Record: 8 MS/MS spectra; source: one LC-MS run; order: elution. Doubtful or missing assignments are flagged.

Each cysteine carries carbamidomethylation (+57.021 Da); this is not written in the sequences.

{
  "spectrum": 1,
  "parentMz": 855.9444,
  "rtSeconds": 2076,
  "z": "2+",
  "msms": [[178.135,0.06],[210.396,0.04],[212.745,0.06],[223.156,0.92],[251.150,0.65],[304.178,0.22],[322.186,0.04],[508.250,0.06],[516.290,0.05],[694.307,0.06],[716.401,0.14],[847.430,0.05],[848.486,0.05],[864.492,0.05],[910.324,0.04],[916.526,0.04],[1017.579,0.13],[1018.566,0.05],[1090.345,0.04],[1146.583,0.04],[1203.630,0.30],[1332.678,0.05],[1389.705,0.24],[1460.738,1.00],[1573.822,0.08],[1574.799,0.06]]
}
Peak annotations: y6 at 516.290; y8 at 716.401; y10 at 916.526; y11 at 1017.579; y13 at 1203.630; y14 at 1332.678; y15 at 1389.705; y16 at 1460.738; y17 at 1573.822; b2 at 251.150; b3 at 322.186; b5 at 508.250; b7 at 694.307; b3-H2O at 304.178; a2 at 223.156; prec-NH3^2+ at 847.430
Suggested sequence: HIAGEGETTVSLGAAAAR
Conf.: 99%
Theoretical neutral mass: 1709.8697 Da | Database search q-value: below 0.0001 | From protein: Beta-ketoacyl-[acyl-carrier-protein] synthase III (fabH, Q57DX4) | Position in protein: 44-61

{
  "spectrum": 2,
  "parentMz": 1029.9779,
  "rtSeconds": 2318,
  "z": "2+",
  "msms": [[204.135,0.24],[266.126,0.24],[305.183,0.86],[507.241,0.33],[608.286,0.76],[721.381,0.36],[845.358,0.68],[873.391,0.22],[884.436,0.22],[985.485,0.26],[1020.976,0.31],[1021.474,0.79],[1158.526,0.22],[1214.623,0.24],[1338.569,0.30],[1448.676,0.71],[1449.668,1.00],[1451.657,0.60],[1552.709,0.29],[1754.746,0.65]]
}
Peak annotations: y2 at 204.135; y3 at 305.183; y5 at 507.241; y6 at 608.286; y7 at 721.381; y8 at 884.436; y9 at 985.485; b7 at 845.358; b11 at 1338.569; b12 at 1451.657; b13 at 1552.709; b15 at 1754.746; prec-H2O^2+ at 1020.976; prec-NH3^2+ at 1021.474
Suggested sequence: NDRDNMVTQTYLTSDTGK
Conf.: 90%
Theoretical neutral mass: 2057.9324 Da | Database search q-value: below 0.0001 | From protein: Kinesin (BruAb1_1029, Q57DA5) | Position in protein: 1523-1540

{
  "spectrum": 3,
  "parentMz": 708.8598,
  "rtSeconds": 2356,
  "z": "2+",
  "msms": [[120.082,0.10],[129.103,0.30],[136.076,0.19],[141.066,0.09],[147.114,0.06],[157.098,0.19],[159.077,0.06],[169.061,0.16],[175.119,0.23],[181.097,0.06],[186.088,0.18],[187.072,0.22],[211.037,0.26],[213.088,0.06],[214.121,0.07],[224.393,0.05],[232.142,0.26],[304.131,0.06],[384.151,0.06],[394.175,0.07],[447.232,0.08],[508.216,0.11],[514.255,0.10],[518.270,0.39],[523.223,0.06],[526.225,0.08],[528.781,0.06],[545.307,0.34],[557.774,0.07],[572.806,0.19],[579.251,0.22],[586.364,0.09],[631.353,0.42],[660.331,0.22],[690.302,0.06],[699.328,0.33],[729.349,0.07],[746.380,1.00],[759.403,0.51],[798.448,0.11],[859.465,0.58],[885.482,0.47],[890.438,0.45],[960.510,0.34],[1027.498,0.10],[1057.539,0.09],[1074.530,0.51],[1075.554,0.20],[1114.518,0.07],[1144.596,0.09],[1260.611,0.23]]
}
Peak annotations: y1 at 175.119; y4 at 447.232; y5 at 518.270; y6 at 631.353; y7 at 746.380; y8 at 859.465; y9 at 960.510; y12 at 1260.611; b2 at 157.098; b3 at 214.121; y7-NH3 at 729.349; y10-NH3 at 1057.539; y10-H2O^2+ at 528.781; a2 at 129.103
Suggested sequence: GVGENTIDIANASR
Conf.: 99%
Theoretical neutral mass: 1415.7005 Da | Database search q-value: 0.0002 | From protein: Phosphate ABC transporter, phosphate-binding protein (BruAb1_2113, Q57AC5) | Position in protein: 74-87

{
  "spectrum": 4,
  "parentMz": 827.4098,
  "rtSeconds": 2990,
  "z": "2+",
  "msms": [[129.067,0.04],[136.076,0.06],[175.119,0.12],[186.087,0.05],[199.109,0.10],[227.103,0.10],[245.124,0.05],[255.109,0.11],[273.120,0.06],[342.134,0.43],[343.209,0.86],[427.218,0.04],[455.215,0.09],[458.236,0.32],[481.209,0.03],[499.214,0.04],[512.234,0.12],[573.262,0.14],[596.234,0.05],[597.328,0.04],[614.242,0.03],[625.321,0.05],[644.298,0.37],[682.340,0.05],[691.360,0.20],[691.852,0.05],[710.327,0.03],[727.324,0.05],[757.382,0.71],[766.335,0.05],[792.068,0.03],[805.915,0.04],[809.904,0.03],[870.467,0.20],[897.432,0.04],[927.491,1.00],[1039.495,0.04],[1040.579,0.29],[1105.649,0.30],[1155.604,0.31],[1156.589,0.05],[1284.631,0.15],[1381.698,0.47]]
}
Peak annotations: y1 at 175.119; y3 at 343.209; y4 at 458.236; y5 at 573.262; y6 at 644.298; y7 at 757.382; y8 at 870.467; y9 at 927.491; y10 at 1040.579; y11 at 1155.604; y12 at 1284.631; y13 at 1381.698; y13^2+ at 691.360; b2 at 129.067; b3 at 186.087; b4 at 273.120; b6 at 499.214; b7 at 614.242; b8 at 727.324; b10 at 897.432; y8-NH3^2+ at 427.218; y13-H2O^2+ at 682.340; b4-H2O at 255.109; b6-H2O at 481.209; b7-H2O at 596.234; b9-H2O at 766.335; a4 at 245.124; internal PE-CO at 199.109; internal PE at 227.103; internal PEDL at 455.215; internal PEDLG at 512.234; internal PEDLGI at 625.321
Suggested sequence: AGGSPEDLGIIADDPAR
Conf.: 99%
Theoretical neutral mass: 1652.8006 Da | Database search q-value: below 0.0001 | From protein: Molybdopterin molybdenumtransferase (moeA, Q57CZ6) | Position in protein: 212-228

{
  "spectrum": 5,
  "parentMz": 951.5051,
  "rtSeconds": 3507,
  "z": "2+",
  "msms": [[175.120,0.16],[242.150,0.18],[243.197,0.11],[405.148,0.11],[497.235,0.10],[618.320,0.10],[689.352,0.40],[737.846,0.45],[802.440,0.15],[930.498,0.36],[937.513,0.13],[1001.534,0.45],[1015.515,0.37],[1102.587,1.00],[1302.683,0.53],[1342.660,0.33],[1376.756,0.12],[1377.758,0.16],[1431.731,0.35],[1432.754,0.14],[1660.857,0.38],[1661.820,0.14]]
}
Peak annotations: y1 at 175.120; y5 at 618.320; y6 at 689.352; y7 at 802.440; y8 at 930.498; y9 at 1001.534; y10 at 1102.587; y12 at 1302.683; y13 at 1431.731; y15 at 1660.857; b2 at 242.150
Suggested sequence: LQTQESITAQIADSIQR
Conf.: 99%
Theoretical neutral mass: 1900.9854 Da | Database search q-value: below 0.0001 | From protein: GTP cyclohydrolase 1 (folE, Q57D61) | Position in protein: 142-158

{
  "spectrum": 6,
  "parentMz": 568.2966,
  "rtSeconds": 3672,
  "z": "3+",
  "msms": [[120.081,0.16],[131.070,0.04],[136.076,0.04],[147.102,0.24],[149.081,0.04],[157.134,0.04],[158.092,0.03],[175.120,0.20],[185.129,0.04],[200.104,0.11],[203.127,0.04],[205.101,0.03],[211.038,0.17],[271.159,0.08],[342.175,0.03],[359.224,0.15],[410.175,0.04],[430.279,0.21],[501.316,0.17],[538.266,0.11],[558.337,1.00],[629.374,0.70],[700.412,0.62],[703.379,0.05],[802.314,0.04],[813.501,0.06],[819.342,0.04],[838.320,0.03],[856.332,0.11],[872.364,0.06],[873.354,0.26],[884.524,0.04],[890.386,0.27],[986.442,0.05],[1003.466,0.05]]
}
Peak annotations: y1 at 175.120; y4 at 430.279; y5 at 501.316; y6 at 558.337; y7 at 629.374; y8 at 700.412; y9 at 813.501; b8 at 819.342; b9 at 890.386; b10 at 1003.466; y1-NH3 at 158.092; y6-NH3^2+ at 271.159; b8-NH3 at 802.314; b9-NH3 at 873.354; b10-NH3 at 986.442; internal AI-CO at 157.134; internal AI at 185.129; internal AAG at 200.104; immonium F at 120.081
Suggested sequence: GPFNMNSAAIAAGAAAIR
Conf.: 90%
Theoretical neutral mass: 1701.8621 Da | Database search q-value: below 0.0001 | From protein: Histidinol-phosphate aminotransferase (hisC, Q57AR7) | Position in protein: 250-267

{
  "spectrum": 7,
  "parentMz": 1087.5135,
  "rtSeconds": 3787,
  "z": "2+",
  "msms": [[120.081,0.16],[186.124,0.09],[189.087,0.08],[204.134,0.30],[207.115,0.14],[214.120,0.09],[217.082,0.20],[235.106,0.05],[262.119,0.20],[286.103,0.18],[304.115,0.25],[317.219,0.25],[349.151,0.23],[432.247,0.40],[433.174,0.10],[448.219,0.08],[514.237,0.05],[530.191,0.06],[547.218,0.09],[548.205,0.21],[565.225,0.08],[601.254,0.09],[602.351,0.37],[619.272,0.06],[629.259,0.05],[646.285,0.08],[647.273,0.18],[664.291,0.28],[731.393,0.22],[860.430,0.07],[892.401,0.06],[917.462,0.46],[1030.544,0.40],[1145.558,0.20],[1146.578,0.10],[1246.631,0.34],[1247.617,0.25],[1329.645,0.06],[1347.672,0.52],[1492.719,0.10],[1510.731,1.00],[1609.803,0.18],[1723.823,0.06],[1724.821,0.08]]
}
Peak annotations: y2 at 204.134; y3 at 317.219; y4 at 432.247; y6 at 602.351; y7 at 731.393; y8 at 860.430; y9 at 917.462; y10 at 1030.544; y11 at 1145.558; y12 at 1246.631; y13 at 1347.672; y14 at 1510.731; y15 at 1609.803; y16 at 1723.823; b2 at 217.082; b3 at 304.115; b5 at 565.225; b6 at 664.291; y2-H2O at 186.124; y13-H2O at 1329.645; y14-H2O at 1492.719; b3-H2O at 286.103; b4-H2O at 433.174; b5-H2O at 547.218; b5-NH3 at 548.205; b6-H2O at 646.285; b6-NH3 at 647.273; a2 at 189.087; internal SF-CO at 207.115; internal NV at 214.120; internal SF at 235.106; internal FN at 262.119; internal SFN at 349.151; internal SFNV at 448.219; immonium F at 120.081; y16 isotope at 1724.821
Suggested sequence: SESFNVYTTDLGEEGIDLGK
Conf.: 99%
Theoretical neutral mass: 2173.0063 Da | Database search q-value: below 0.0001 | From protein: Cell cycle response regulator CtrA (ctrA, Q9ZHS1) | Position in protein: 22-41

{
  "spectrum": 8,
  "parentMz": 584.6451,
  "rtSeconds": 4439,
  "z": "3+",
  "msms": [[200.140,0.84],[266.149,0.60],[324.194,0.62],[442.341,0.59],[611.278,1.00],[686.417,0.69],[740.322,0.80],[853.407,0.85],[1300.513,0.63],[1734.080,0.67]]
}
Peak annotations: y5 at 611.278; y6 at 740.322; y7 at 853.407; b3-NH3 at 324.194; a2 at 200.140
Suggested sequence: NILTSVSIALESEGYR
Conf.: 60%

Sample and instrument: The sample was taken from Brucella abortus. Experimental condition: strain: 104-M; material: cells. Protease: trypsin. Acquired on Q Exactive.